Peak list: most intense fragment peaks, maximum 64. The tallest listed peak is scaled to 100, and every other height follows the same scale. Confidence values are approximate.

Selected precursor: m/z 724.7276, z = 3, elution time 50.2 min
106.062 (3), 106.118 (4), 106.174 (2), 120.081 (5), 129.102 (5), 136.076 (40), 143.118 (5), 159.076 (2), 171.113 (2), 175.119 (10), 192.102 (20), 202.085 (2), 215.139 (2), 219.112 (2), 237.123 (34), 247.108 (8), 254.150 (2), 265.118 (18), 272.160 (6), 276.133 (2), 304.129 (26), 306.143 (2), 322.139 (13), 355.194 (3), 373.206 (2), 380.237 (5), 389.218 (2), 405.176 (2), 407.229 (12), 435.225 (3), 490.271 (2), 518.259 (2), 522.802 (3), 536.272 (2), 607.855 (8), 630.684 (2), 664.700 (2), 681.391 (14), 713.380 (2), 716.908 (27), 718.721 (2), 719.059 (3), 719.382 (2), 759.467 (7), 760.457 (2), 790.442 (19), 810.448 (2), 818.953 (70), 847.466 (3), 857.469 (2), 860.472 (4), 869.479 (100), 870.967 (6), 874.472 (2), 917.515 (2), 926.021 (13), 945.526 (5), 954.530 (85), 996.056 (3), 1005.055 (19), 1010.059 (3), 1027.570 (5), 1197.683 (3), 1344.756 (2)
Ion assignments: 175.119 -> y1; 759.467 -> y6; 380.237 -> y6(2+); 522.802 -> y9(2+); 607.855 -> y11(2+); 681.391 -> y12(2+); 716.908 -> y13(2+); 790.442 -> y14(2+); 818.953 -> y15(2+); 869.479 -> y16(2+); 926.021 -> y17(2+); 954.530 -> y18(2+); 1005.055 -> y19(2+); 265.118 -> b2; 322.139 -> b3; 435.225 -> b4; 536.272 -> b5; 857.469 -> y7-NH3; 1027.570 -> y9-NH3; 1197.683 -> y11-NH3; 1344.756 -> y12-NH3; 810.448 -> y15-NH3(2+); 860.472 -> y16-H2O(2+); 945.526 -> y18-H2O(2+); 996.056 -> y19-H2O(2+); 247.108 -> b2-H2O; 304.129 -> b3-H2O; 518.259 -> b5-H2O; 237.123 -> a2; 407.229 -> a4; 718.721 -> p-H2O(3+); 143.118 -> GL-CO internal; 159.076 -> TG internal; 171.113 -> GL internal; 215.139 -> LT internal; 219.112 -> FA internal; 254.150 -> TGL-H2O internal; 272.160 -> TGL internal; 276.133 -> GFA internal; 306.143 -> TGF internal; 373.206 -> TGLT internal; 389.218 -> AFGI internal; 120.081 -> Imm-F; 136.076 -> Imm-Y; 719.059 -> p-H2O(3+) M+1
Proposed sequence: YTGLTGFAFGIGLDRLAMIR
Confidence: 99%
Molecular formula: C100H158N26O26S; Calculated monoisotopic mass: 2171.1561 Da; Precursor error: +2.2 ppm; Explained intensity: 90%; Protein: Phenylalanine--tRNA ligase alpha subunit (pheS, B2UP39); Protein's organism: Akkermansia muciniphila

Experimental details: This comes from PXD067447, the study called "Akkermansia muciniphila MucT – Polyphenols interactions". Source species: Akkermansia muciniphila ATCC BAA-835. Recorded for this sample: strain: MucT (ATCC BAA-835); material: cells; medium: basal medium; treatment: vehicle control; time: 12 h. Enzyme used for proteolysis: trypsin. Peptides were fragmented with HCD and the spectra were recorded on Orbitrap Exploris 480.